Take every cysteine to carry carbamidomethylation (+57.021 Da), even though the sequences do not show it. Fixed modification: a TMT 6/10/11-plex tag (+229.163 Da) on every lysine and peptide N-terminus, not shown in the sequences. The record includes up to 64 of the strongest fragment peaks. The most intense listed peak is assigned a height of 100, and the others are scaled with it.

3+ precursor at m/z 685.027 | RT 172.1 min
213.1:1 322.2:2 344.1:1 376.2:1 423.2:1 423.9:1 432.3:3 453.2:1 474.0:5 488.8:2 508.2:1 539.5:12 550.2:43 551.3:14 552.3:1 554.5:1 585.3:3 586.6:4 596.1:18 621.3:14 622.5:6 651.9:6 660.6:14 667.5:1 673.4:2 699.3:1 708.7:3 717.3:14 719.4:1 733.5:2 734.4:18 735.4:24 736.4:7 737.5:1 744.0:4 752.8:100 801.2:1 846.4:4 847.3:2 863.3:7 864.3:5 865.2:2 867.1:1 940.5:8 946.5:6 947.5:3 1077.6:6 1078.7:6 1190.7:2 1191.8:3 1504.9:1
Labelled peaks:
752.8 b11(2+)
550.2 y4
735.4 y6
734.4 b4
596.1 b8(2+)
621.3 y5 or b3
660.6 y11(2+)
551.3 y4+i
539.5 b7(2+)
863.3 y7
736.4 y6+i
946.5 b6
1077.6 b7
864.3 y7+i
846.4 y7-NH3
947.5 b6+i
432.3 y7(2+)
1190.7 b8
847.3 y7-NH3+i
453.2 y3
508.2 b2
Top hit: FMILPDMLQNAPMFR
Estimated probability: 99%
Molecular formula: C91[13C]4H150N21[15N]O22S3
Monoisotopic mass: 2052.0562 Da
Backbone bonds with an ion: 8 of 14
Organism: Paratrimastix pyriformis
Neutral mass: 2052.059 Da
Stretches of unproven order: F1-M2, P5-D6, N10-A11, M13-R15

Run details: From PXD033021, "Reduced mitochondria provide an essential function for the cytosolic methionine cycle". The sample was sourced from Paratrimastix pyriformis. Sample details: material: cells; tmt channels: differential centrifugation subcellular fractions (LOPIT). The protease used was trypsin. Acquisition: CID on Orbitrap Fusion. The fragment scans are low resolution (about ±0.5 m/z).